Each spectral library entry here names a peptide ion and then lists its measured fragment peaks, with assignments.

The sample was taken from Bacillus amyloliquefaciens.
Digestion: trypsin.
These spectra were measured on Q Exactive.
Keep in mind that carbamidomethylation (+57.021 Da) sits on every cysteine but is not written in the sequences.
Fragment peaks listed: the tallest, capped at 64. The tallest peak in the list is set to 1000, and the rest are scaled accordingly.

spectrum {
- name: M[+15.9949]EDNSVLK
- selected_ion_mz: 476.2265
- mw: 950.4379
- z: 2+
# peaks
  129.103   1000 <y1-18>
  821.382   702
  750.345   487
  147.113   466 <y1>
  635.319   350
  260.197   307 <y2>
  130.087   299 <y1-17>
  175.119   286
  419.245   282
  444.228   265 <prec-64^2+>
  157.134   234
  675.367   193 <y6>
  814.393   161
  155.118   125
  173.129   114
  804.409   111 <y7>
  120.081   105
  529.189   104 <b5-64>
  185.092   96
  628.254   87 <b6-64>
  110.072   86
  101.071   86
  560.342   82 <y5>
  466.728   77
  534.271   76
  289.133   74
  685.359   73
  786.394   72 <y7-18>
  249.092   70 <a2>
  545.308   69
  259.075   68 <b2-18>
  158.093   68
  702.381   64
  101.108   62 <immonium K>
  183.113   60
  299.099   60
  419.730   60
  456.135   59
  378.198   55
  136.076   54
  610.244   53
  831.362   51
  200.139   51
  446.297   51 <y4>
  239.095   51
  805.402   49
  167.081   48
  131.081   47
  766.376   47
  242.186   46 <y2-18>
  398.168   46
  537.193   45
  749.349   45
  201.124   44
  195.077   44
  426.217   43
  185.129   43
  104.053   43 <immonium M>
  428.140   43
  204.134   43
  511.177   43
  177.102   42
  438.126   42
  182.129   40
}
Chance of being right: 99%